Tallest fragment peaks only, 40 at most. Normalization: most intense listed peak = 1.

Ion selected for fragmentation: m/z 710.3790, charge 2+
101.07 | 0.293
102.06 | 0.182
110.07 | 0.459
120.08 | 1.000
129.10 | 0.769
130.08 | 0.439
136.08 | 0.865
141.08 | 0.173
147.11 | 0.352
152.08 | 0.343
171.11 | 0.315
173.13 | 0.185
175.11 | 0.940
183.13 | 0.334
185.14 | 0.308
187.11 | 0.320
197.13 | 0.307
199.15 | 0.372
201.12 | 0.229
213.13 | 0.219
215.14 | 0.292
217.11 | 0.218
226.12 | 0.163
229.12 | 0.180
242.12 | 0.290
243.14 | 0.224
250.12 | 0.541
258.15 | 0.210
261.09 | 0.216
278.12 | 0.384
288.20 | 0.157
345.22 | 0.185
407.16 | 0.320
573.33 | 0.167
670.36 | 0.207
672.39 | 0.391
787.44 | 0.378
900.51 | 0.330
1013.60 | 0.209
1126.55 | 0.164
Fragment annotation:
345.22	y3
573.33	y5
672.39	y6
787.44	y7
900.51	y8
1013.60	y9
278.12	b2
407.16	b3
261.09	b2-NH3
250.12	a2
102.06	E immonium
136.08	Y immonium
Leading candidate: NYELLDVVEAVR (firm, 99%)
Mods: none; Theoretical neutral mass: 1418.7405 Da; Error: +2.0 ppm; Intensity explained: 31%; Cleavages seen: 7 of 11; Order taken from the database: N1-Y2, V8-E9, A10-R12

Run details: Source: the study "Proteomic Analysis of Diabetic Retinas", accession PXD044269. The sample was prepared from Mus musculus. Digestion of the proteins employed trypsin. Instrument of acquisition: LTQ Orbitrap Velos.